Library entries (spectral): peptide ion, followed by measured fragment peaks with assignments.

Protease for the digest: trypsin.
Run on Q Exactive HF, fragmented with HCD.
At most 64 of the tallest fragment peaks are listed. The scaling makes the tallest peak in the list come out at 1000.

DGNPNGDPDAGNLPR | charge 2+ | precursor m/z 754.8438
> 110.072  82
> 115.087  31
> 129.103  153
> 130.087  35
> 136.076  39
> 147.113  76
> 167.082  33
> 172.072  40 internal GN
> 173.056  43 b2+
> 175.119  79 y1+
> 183.113  48
> 184.109  42 internal NP-CO
> 186.124  57
> 195.077  36
> 200.140  40 internal NL-CO
> 211.108  41
> 211.747  31
> 212.103  158 internal NP
> 214.119  44
> 216.098  29
> 228.135  343 internal NL
> 240.135  27
> 258.145  29
> 269.125  58 internal GNP
> 272.172  146 y2+
> 287.099  99 b3+
> 327.203  29
> 342.177  30
> 367.126  127 b4-NH3+
> 384.152  390 b4+
> 385.257  38 y3+
> 420.224  72 y8++
> 464.142  31
> 481.169  45 b5-NH3+
> 556.322  100 y5+
> 591.281  40
> 602.790  51 y12-H2O++
> 603.285  73 y12-NH3++
> 608.819  27
> 611.796  333 y12++
> 627.359  306 y6+
> 636.190  28
> 640.817  53
> 648.313  28
> 653.217  41 b7-NH3+
> 697.837  27
> 742.383  41 y7+
> 752.371  29
> 839.439  1000 y8+
> 954.467  74 y9+
> 982.457  49
> 989.500  44
> 1011.487  176 y10+
> 1052.494  33
> 1053.495  56
> 1108.507  44 y11-NH3+
> 1116.562  37
> 1117.557  79
> 1124.541  27
> 1125.531  115 y11+
> 1181.557  114
> 1205.558  30 y12-NH3+
> 1222.584  114 y12+
> 1280.637  40
P(correct): 0.99